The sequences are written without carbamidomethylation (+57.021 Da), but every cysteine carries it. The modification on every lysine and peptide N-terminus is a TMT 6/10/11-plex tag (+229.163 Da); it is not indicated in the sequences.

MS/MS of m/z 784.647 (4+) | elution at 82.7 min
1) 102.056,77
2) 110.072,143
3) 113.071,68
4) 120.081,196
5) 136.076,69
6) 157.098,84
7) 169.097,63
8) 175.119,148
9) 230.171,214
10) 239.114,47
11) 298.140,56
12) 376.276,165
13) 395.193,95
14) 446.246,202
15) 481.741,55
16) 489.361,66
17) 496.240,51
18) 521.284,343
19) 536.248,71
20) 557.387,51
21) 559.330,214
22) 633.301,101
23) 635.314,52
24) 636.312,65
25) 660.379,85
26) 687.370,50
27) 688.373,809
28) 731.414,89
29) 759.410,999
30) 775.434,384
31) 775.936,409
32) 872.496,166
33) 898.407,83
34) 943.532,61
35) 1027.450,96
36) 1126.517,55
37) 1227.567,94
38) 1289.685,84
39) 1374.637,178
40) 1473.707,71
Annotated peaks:
  175.119 y1
  521.284 y4
  636.312 y5
  898.407 y7
  1027.450 y8
  1126.517 y9
  1227.567 y10
  1374.637 y11
  1473.707 y12
  446.246 b2
  559.330 b3
  688.373 b4
  759.410 b5
  872.496 b6
  943.532 b7
  660.379 a4
  731.414 a5
  169.097 internal PA
  239.114 internal TH
  298.140 internal PAE
  395.193 internal PPAE
  496.240 internal PPAET
  536.248 internal PAETH
  633.301 internal PPAETH
  635.314 internal PAETHV
  102.056 imm E
  110.072 imm H
  120.081 imm F
  230.171 intact tag
Top candidate: SELEAIASPPAETHVFTVEDFDAFQR
Confidence: very high, 99%
Competing matches: -
Modifications: only the fixed ones | Chemical formula: C138[13C]4H212N33[15N]O46 | Explained intensity: 77% | Backbone bonds with an ion: 15 of 25 | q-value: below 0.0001 | From protein: Collagen alpha-1(XII) chain (Col12a1, Q60847) | Species: Mus musculus | Neutral mass: 3134.559 Da | Residues whose order the peaks leave open: S1-E2, S8-H14, D20-F21, A23-Q25

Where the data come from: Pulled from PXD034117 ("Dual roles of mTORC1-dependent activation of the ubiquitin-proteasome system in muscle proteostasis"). organism=Mus musculus. Experimental condition: material: skeletal muscle. Proteolysis: trypsin. Analysis was carried out on Q Exactive HF.